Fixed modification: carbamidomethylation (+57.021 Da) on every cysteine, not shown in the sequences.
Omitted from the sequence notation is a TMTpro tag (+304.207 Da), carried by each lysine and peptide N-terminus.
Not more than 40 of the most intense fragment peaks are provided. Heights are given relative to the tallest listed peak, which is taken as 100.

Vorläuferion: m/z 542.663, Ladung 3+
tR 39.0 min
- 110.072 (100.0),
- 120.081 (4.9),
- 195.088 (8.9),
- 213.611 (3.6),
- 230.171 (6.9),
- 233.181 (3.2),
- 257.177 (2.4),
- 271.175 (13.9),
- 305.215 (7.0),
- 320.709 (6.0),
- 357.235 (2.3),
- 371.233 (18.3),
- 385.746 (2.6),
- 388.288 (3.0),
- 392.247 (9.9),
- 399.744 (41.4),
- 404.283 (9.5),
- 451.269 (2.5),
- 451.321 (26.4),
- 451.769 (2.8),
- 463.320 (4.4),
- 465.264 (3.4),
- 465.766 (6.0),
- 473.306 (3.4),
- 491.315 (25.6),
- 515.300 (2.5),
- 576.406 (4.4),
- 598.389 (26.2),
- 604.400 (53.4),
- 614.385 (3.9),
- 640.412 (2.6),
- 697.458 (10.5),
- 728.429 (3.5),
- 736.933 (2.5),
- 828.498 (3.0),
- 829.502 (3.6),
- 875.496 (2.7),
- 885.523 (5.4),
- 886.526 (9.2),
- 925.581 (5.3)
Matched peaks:
immonium H 110.07
immonium F 120.08
internal-HG 195.09
whole tag 305.22
b4^2 371.23
b1 392.25
b5^2 399.74
y1 451.32
a2 463.32
b6^2 465.26
b2-H2O 473.31
b2 491.32
a3 576.41
y2 598.39
b3 604.40
y3 697.46
y4 828.50
y5 885.52
Call: SVLHGMVFK
Estimated probability: 99%
Modifications: only the fixed ones | Monoisotopic mass: 1624.9620 Da | Bond coverage: 8 of 8 | Protein: T-complex protein 1 subunit theta (CCT8, P50990) | Protein positions: 216-224 | Taxon: Homo sapiens | Precursor neutral mass: 1624.967 Da

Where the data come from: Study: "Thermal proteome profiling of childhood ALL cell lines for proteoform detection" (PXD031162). Material from Homo sapiens was analysed. Thermal proteome profiling of 20 childhood B cell precursor acute lymphoblastic leukemia cell lines was used to detect functional proteoform groups from peptide melting curves and to link proteoform thermal stability to drug sensitivity. Each TMTpro 16-plex set combines eight heating temperatures (41–63 °C) of two cell lines and was deeply fractionated by HiRIEF before LC-MS/MS. Sample conditions: material: cells; health: childhood B cell precursor acute lymphoblastic leukemia; extract: soluble protein after heat treatment; fraction: 57. Digest: trypsin. The instrument in this experiment was Q Exactive HF; ions were fragmented by HCD.